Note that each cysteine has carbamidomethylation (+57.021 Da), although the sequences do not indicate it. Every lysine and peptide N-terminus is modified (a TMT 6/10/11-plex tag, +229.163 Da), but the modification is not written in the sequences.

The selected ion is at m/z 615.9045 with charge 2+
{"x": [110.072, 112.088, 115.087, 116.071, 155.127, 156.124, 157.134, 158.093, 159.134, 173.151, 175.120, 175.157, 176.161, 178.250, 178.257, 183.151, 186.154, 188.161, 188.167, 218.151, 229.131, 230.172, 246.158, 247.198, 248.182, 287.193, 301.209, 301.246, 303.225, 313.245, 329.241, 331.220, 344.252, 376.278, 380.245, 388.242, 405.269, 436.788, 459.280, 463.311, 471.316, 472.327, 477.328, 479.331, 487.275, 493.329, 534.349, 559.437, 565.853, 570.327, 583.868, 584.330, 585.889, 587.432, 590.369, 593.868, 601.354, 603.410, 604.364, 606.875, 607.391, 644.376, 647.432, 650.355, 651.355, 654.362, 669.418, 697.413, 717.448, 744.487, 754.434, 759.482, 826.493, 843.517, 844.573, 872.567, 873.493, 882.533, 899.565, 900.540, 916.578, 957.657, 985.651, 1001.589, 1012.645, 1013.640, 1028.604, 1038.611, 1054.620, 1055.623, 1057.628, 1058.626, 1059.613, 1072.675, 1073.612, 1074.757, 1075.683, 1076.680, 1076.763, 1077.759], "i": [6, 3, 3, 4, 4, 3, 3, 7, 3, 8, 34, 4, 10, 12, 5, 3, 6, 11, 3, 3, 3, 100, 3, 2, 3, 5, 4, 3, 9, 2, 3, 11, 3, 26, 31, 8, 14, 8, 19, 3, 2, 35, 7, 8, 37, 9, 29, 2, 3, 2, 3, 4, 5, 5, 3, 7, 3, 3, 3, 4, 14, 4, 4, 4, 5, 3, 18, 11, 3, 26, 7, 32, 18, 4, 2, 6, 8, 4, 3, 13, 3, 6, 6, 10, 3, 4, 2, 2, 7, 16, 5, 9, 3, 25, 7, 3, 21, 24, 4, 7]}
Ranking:
1) KGDLIAR (prob. 90%)
Mods: only the fixed ones
Error: +6.7 ppm
Backbone bonds with an ion: 5 of 6
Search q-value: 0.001
Observed mass: 1229.794 Da
Labelled peaks: 230.17 -> intact tag, 472.33 -> y4, 175.12 -> y1, 759.48 -> b3, 607.39 -> p-NH3^2, 493.33 -> b5^2, 436.79 -> b4^2, 158.09 -> y1-NH3, 957.66 -> a5, 872.57 -> b4, 985.65 -> b5, 587.43 -> b1, 644.38 -> y6, 246.16 -> y2, 229.13 -> y2-NH3, 112.09 -> immonium R-NH3, 559.44 -> a1, 844.57 -> a4, 570.33 -> y5-NH3

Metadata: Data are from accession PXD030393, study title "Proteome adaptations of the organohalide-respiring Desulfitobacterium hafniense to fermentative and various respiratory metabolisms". The sample is from Desulfitobacterium hafniense DCB-2. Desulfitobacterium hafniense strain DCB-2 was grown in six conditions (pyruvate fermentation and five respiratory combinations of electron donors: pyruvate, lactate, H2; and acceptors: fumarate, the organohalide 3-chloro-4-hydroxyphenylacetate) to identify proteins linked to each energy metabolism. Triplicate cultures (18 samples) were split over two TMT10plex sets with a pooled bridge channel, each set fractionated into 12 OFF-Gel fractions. Experimental condition: strain: DCB-2; material: cells; extract: OFF-Gel peptide fraction; fraction: 12. Proteins were proteolysed with trypsin. Spectra from Orbitrap Fusion Lumos, fragmentation method HCD.